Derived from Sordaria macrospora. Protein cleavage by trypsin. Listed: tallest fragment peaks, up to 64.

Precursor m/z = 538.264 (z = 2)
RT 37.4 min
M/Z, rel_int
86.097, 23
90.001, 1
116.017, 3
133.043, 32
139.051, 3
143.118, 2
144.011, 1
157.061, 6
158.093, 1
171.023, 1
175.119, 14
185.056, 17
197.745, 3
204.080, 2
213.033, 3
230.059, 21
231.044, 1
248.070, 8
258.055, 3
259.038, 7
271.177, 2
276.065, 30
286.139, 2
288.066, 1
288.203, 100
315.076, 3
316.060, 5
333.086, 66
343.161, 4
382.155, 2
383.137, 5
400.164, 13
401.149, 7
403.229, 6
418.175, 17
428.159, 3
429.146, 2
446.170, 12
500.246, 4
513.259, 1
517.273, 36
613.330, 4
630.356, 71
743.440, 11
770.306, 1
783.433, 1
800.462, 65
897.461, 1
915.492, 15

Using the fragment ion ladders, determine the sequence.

Precursor: m/z 538.264; charge: 2+; neutral mass: 1074.513 Da.

y ions in order from the C-terminus, measured from water plus a proton (19.018):
y1 175.119: +156.101 = R
y2 288.203: +113.084 = L/I
y3 403.229: +115.026 = D
y4 517.273: +114.044 = N
y5 630.356: +113.083 = L/I
y6 743.440: +113.084 = L/I
y7 800.462: +57.022 = G
y8 915.492: +115.030 = D
Gap from the last y ion to MH+: 160.03 = C(+57.02)

b series from the N-terminal end, starting value H+ (1.007):
b2 276.065: +275.058 = a mass that would fit C(+57.02) + D
b3 333.086: +57.021 = G
b4 446.170: +113.084 = L/I

The peptide in the match is C(cam)DGLINDIR, at 1074.513 Da by calculation. The masses do not tell L from I, so that choice is not read from the ladders.

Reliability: 0.99
Interpreted peaks:
L/I immonium: 86.097
a(1): 133.043
y(1)-NH3: 158.093
y(1): 175.119
a(2): 248.070
b(2)-H2O: 258.055
y(2)-NH3: 271.177
b(2): 276.065
internal DGL: 286.139
y(2): 288.203
b(3)-H2O: 315.076
b(3): 333.086
internal IND: 343.161
y(3): 403.229
a(4): 418.175
b(4)-H2O: 428.159
b(4): 446.170
y(4)-NH3: 500.246
y(4): 517.273
y(5)-NH3: 613.330
y(5): 630.356
y(6): 743.440
b(7)-H2O: 770.306
y(7)-NH3: 783.433
y(7): 800.462
y(8): 915.492